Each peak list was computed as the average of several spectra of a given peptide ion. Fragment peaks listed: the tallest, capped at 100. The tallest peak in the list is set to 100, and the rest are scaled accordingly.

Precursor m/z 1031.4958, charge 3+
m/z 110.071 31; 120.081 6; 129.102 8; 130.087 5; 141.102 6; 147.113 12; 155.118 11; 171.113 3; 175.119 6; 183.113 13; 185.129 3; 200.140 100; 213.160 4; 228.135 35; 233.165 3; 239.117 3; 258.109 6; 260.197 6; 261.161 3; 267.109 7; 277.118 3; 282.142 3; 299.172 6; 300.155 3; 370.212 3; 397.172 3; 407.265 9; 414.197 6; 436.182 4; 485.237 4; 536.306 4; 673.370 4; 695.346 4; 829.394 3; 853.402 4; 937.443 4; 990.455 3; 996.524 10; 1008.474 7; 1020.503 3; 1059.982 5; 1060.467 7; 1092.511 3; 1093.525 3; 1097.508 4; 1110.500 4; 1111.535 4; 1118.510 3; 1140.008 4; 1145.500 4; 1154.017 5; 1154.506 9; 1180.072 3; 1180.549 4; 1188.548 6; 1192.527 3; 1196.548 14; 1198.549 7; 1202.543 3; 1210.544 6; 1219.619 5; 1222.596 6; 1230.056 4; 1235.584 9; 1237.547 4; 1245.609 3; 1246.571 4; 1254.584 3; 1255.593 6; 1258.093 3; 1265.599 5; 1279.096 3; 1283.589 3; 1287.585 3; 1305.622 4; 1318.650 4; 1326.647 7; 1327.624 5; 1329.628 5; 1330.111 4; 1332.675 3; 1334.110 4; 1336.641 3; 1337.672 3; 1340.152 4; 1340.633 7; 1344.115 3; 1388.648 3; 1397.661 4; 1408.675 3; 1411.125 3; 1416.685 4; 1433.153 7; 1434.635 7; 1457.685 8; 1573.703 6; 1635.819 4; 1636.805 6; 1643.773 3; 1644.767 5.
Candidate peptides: {"NIADAVNSVLTDTIADM[Oxidation]SQDTS[Formyl]IHEFIK": 0.45, "NIADAVNSVLTDTIADM[Oxidation]SQDT[Formyl]SIHEFIK": 0.20, "NIADAVNSVLTDTIADM[Oxidation]S[Formyl]QDTSIHEFIK": 0.10, "NIADAVNS[Formyl]VLTDTIADM[Oxidation]SQDTSIHEFIK": 0.05}
Fragment matches (first sequence): 110.071 imm H; 120.081 imm F; 129.102 y1-H2O; 130.087 y1-NH3; 147.113 y1; 171.113 int(AV); 185.129 int(IA); 200.140 a2; 213.160 int(VL); 228.135 b2; 233.165 int(FI-CO); 239.117 int(HE-CO); 258.109 int(ADA); 260.197 y2; 261.161 int(FI); 267.109 int(HE); 277.118 int(EF); 282.142 b3-NH3; 299.172 b3; 300.155 int(IAD); 397.172 b4-NH3; 407.265 y3; 414.197 b4; 485.237 b5; 536.306 y4; 673.370 y5; 1245.609 y10; 1246.571 y22-NH3^2; 1279.096 b24^2; 1340.152 y24^2; 1340.633 y24^2 isotope; 1388.648 y25-H2O^2; 1397.661 y25^2; 1433.153 y26^2

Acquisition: The biological source of the sample is Escherichia coli. Fragmentation: HCD.